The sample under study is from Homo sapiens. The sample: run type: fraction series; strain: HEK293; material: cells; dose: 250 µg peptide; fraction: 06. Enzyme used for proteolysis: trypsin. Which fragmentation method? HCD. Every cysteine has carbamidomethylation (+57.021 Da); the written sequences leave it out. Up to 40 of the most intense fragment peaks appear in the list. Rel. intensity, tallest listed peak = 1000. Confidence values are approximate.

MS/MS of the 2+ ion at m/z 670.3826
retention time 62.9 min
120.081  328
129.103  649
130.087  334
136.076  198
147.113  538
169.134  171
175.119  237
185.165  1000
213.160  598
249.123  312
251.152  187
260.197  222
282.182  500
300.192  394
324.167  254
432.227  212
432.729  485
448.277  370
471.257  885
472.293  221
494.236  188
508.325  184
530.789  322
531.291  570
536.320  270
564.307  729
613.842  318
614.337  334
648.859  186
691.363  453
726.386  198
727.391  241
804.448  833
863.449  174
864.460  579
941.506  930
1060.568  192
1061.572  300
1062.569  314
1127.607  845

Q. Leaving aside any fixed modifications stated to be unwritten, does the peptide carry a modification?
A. Modifications to report: none.

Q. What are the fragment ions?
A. 147.113 is y1 +K, 260.197 is y2 +L, 448.277 is y4 +ST, 691.363 is y6 +QD, 804.448 is y7 +L, 941.506 is y8 +H, 471.257 is y8^2+, 1127.607 is y10 +SV, 564.307 is y10^2+, 613.842 is y11^2+ +V, 213.160 is b2 +IV, 300.192 is b3 +S, 536.320 is b5 +VH, 129.103 is y1-H2O, 130.087 is y1-NH3, 282.182 is b3-H2O, 1062.569 is b10-H2O, 185.165 is a2, 508.325 is a5, 251.152 is int(HL), 324.167 is int(SVH), 494.236 is int(HLQD)

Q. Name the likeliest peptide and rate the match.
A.
- IVSVHLQDSTLK, 0.99

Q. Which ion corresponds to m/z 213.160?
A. Ion b2 is the peak at m/z 213.160: the first 2 residues (IV), charge 1+.

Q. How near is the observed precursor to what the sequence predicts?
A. Calculated m/z: 670.3826; error: -0.1 ppm.

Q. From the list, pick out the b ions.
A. b2, b3 and b5.

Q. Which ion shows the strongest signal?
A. Peak at m/z 185.165, assigned a2: the first 2 residues (IV), charge 1+, minus CO.